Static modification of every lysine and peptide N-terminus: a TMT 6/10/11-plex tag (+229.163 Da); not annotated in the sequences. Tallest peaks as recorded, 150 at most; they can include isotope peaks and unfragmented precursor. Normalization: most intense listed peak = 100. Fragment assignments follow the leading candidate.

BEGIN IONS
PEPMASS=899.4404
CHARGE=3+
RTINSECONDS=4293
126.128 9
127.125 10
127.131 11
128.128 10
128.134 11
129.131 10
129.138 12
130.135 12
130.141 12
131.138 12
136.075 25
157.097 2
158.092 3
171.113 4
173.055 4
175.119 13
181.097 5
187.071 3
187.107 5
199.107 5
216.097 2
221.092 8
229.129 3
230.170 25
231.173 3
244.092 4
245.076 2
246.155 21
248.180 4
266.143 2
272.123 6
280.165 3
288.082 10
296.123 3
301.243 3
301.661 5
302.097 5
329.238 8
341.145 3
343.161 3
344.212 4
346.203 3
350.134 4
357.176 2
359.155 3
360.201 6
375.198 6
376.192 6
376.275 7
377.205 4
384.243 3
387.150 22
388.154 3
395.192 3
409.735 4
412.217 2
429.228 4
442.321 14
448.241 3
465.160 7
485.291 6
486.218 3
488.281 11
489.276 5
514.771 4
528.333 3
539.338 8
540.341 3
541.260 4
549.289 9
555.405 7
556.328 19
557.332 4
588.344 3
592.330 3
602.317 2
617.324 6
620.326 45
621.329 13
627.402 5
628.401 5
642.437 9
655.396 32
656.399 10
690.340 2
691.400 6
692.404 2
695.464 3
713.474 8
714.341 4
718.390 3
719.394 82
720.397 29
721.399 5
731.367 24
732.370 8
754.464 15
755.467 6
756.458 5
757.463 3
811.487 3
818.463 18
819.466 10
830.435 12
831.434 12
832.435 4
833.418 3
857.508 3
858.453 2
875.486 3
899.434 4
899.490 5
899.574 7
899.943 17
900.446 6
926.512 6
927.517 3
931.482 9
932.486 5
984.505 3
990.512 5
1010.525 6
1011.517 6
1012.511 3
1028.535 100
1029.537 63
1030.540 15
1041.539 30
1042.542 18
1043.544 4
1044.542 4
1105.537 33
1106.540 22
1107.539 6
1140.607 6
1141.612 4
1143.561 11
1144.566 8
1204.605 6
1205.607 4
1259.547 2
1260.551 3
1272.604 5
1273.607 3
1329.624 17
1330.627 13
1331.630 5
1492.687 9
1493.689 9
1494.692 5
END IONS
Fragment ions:
- y1, 175.119
- y2, 246.155
- y3, 375.198
- y4, 488.281
- y5, 617.324
- y6, 731.367
- y7, 830.435
- y8, 931.482
- y9, 1028.535
- y9++, 514.771
- y10, 1143.561
- y11, 1272.604
- y12, 1329.624
- y13, 1492.687
- b1, 377.205
- b2, 448.241
- b3, 549.289
- b4, 620.326
- b5, 719.394
- b6, 818.463
- b7, 875.486
- b8, 990.512
- b9, 1105.537
- b10, 1204.605
- y1-NH3, 158.092
- y2-NH3, 229.129
- y6-NH3, 714.341
- y9-H2O, 1010.525
- y9-NH3, 1011.517
- b2-CH4SO, 384.243
- b3-CH4SO, 485.291
- b4-CH4SO, 556.328
- b4-H2O, 602.317
- b5-CH4SO, 655.396
- b6-CH4SO, 754.464
- b7-CH4SO, 811.487
- b8-CH4SO, 926.512
- b9-CH4SO, 1041.539
- b10-CH4SO, 1140.607
- a4, 592.330
- a5, 691.400
- precursor+++, 899.434
- VG internal, 157.097
- AV internal, 171.113
- GD internal, 173.055
- PT-H2O internal, 181.097
- GE internal, 187.071
- PT internal, 199.107
- NE-CO internal, 216.097
- YG internal, 221.092
- NE internal, 244.092
- ED internal, 245.076
- VGD internal, 272.123
- GDD internal, 288.082
- GED internal, 302.097
- VNE internal, 343.161
- YGE internal, 350.134
- NEL internal, 357.176
- VGDD internal, 387.150
- PTVN internal, 412.217
- YGED internal, 465.160
- NELE internal, 486.218
- PTVNE internal, 541.260
- imm. Y, 136.075
- whole tag, 230.170
- tag reporter, 126.128
- tag reporter, 127.125
- tag reporter, 127.131
- tag reporter, 128.128
- tag reporter, 128.134
- tag reporter, 129.131
- tag reporter, 129.138
- tag reporter, 130.135
- tag reporter, 130.141
- tag reporter, 131.138
- whole tag M+1, 231.173
- VGDD internal M+1, 388.154
- b4-CH4SO M+1, 557.332
- b4 M+1, 621.329
- b5-CH4SO M+1, 656.399
- a5 M+1, 692.404
- b5 M+1, 720.397
- b5 M+2, 721.399
- y6 M+1, 732.370
- b6-CH4SO M+1, 755.467
- b6 M+1, 819.466
- y7 M+1, 831.434
- y7 M+2, 832.435
- b8-CH4SO M+1, 927.517
- y8 M+1, 932.486
- y9 M+1, 1029.537
- y9 M+2, 1030.540
- b9-CH4SO M+1, 1042.542
- b9-CH4SO M+2, 1043.544
- b9-CH4SO M+3, 1044.542
- b9 M+1, 1106.540
- b9 M+2, 1107.539
- b10-CH4SO M+1, 1141.612
- y10 M+1, 1144.566
- b10 M+1, 1205.607
- y11 M+1, 1273.607
- y12 M+1, 1330.627
- y12 M+2, 1331.630
- y13 M+1, 1493.689
- y13 M+2, 1494.692
Assignment: M(+15.99)ATAVVGDDVYGEDPTVNELEAR - 90%
Molecular formula: C111[13C]4H183N28[15N]O43S | Calculated monoisotopic mass: 2695.2850 Da | Precursor mass error: +5.3 ppm | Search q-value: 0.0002 | Source protein: LD34157p (Dmel\CG10184, Q9VCK6) | Taxon: Drosophila melanogaster | Observed mass: 2695.299 Da | Order not fixed by the main ion series: none

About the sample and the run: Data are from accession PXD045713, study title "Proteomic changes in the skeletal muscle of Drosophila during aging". The sample originates from Drosophila melanogaster. Sample conditions: run type: fraction series; strain: w1118; material: thorax (skeletal muscle), male; mixed conditions: age 1 week and 8 weeks; fraction: 2. Peptides were generated by digestion with trypsin. The instrument in this experiment was Orbitrap Fusion; ions were fragmented by HCD.